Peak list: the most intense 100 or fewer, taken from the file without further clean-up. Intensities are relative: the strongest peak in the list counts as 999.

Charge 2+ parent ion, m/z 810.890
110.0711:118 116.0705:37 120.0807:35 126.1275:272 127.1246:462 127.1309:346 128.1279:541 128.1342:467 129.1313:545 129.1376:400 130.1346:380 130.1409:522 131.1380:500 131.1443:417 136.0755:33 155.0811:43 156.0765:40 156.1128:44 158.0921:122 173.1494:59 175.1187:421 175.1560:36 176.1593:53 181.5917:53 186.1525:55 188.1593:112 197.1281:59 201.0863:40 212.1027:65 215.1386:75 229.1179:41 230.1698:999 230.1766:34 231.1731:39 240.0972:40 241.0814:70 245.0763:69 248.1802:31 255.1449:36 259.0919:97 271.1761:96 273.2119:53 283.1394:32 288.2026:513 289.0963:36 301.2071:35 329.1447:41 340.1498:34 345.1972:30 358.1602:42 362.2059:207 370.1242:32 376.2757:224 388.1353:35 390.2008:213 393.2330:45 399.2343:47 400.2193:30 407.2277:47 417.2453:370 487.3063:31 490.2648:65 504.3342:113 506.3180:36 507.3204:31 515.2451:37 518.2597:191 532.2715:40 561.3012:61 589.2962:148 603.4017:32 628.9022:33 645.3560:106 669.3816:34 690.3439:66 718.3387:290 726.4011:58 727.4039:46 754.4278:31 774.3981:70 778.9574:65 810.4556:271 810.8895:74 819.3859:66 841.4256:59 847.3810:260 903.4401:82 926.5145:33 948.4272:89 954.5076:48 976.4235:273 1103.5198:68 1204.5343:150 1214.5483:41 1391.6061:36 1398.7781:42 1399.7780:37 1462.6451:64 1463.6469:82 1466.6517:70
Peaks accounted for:
- 175.1187: y1 +R
- 288.2026: y2 +I
- 417.2453: y3 +E
- 532.2715: y4 +D
- 645.3560: y5 +I
- 774.3981: y6 +E
- 903.4401: y7 +E
- 1103.5198: y9 +AE
- 390.2008: b1 +(tmt)-C(cam)
- 518.2597: b2 +Q
- 589.2962: b3 +A
- 718.3387: b4 +E
- 847.3810: b5 +E
- 976.4235: b6 +E
- 1204.5343: b8 +ID
- 158.0921: y1-NH3
- 271.1761: y2-NH3
- 399.2343: y3-H2O
- 400.2193: y3-NH3
- 515.2451: y4-NH3
- 1214.5483: y10-NH3
- 362.2059: a1
- 490.2648: a2
- 561.3012: a3
- 690.3439: a4
- 819.3859: a5
- 948.4272: a6
- 810.8895: prec²⁺
- 201.0863: AE internal
- 229.1179: ID internal
- 241.0814: EE-H2O internal
- 245.0763: DE internal
- 259.0919: EE internal
- 329.1447: QAE internal
- 340.1498: EID-H2O internal
- 358.1602: EID internal
- 370.1242: EEE-H2O internal
- 388.1353: EEE internal
- 230.1698: tag ion
- 126.1275: reporter ion
- 127.1246: reporter ion
- 127.1309: reporter ion
- 128.1279: reporter ion
- 128.1342: reporter ion
- 129.1313: reporter ion
- 129.1376: reporter ion
- 130.1346: reporter ion
- 130.1409: reporter ion
- 131.1380: reporter ion
- 131.1443: reporter ion
- 231.1731: tag ion M+1
Sequence: (tmt)-C(cam)QAEEEIDEIR
Confidence: 0.99
Modifications: a TMT 6/10/11-plex tag on the N-terminus and carbamidomethylation on C1 | Calculated monoisotopic mass: 1619.7664 Da | Matched intensity: 79% | Backbone bonds with an ion: 10 of 10 | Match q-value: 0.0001

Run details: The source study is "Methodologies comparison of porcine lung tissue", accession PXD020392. Taxonomy: Sus scrofa domesticus. Sample details: material: lung tissue; tmt mix: control and hydrogen sulfide inhalation lung samples; fraction: fraction 4. enzyme=trypsin. Data were collected with HCD fragmentation on Orbitrap Fusion Lumos.